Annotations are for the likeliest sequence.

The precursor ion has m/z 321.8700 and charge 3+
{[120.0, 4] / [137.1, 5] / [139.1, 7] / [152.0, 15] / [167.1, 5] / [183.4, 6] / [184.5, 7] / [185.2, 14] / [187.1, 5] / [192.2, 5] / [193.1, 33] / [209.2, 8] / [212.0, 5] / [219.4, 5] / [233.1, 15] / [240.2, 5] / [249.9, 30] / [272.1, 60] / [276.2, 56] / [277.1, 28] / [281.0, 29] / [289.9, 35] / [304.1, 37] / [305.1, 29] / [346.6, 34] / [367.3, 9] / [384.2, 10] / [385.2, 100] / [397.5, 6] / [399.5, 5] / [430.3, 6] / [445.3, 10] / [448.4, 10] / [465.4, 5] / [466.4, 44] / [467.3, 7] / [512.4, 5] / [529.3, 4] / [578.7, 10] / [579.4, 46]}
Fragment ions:
ion	m/z
y1-H2O	167.1
y1	185.2
y3(2+)	193.1
y4(2+)	249.9
y2	272.1
b6(2+)	346.6
y3-H2O	367.3
y3	385.2
b4-H2O	448.4
b4	466.4
b4 isotope	467.3
b5	579.4
Proposed peptide: K(+8.01)IESLLSR(+10.01) [almost certain]
Chemical formula: C29[13C]12H76N6[15N]6O13
Monoisotopic mass: 962.5879 Da
Mass error: +0.2 ppm
Intensity explained: 52%
Bonds covered: 4 of 7
Source protein: Transcriptional regulator SarA (sarA, A6QES8)
Protein positions: 103-110
Taxon: Staphylococcus aureus
Residues whose order the peaks leave open: K1-S4

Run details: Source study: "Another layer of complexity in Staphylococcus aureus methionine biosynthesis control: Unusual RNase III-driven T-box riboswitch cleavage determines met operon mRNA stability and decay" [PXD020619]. The sample is from Staphylococcus aureus subsp. aureus str. Newman. Protease for the digest: trypsin. Fragment tolerance: 0.5 m/z.